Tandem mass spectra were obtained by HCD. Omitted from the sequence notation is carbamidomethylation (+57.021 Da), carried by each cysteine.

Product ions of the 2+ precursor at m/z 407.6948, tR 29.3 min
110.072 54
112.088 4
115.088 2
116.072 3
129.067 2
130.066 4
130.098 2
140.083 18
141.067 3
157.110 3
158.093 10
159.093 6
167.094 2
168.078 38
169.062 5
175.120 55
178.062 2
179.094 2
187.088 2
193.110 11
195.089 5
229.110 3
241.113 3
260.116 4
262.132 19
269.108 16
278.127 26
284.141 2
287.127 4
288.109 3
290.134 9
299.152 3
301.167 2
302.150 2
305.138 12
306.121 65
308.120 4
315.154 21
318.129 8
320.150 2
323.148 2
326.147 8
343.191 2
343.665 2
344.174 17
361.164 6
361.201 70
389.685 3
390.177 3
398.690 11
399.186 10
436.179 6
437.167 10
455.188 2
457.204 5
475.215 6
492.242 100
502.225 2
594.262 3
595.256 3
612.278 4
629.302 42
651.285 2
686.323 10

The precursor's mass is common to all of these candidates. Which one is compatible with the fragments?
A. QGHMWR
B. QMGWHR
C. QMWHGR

A

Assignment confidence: 99%
Peak labels: y1 (175.12), y2 (361.20), y3 (492.24), y4 (629.30), y4^2 (315.15), y5 (686.32), y5^2 (343.67), b3 (323.15), y1-H2O (157.11), y2-H2O (343.19), y2-NH3 (344.17), y3-NH3 (475.22), y4-NH3 (612.28), b2-H2O (168.08), b2-NH3 (169.06), b3-H2O (305.14), b3-NH3 (306.12), b4-H2O (436.18), b4-NH3 (437.17), a2 (158.09), prec-H2O^2 (398.69), prec-NH3^2 (399.19), GH-CO internal (167.09), GH internal (195.09), HM-CO internal (241.11), HM internal (269.11), MW-CO internal (290.13), MW internal (318.13), HMW internal (455.19), immonium H (110.07), immonium R-NH3 (112.09), immonium W (159.09)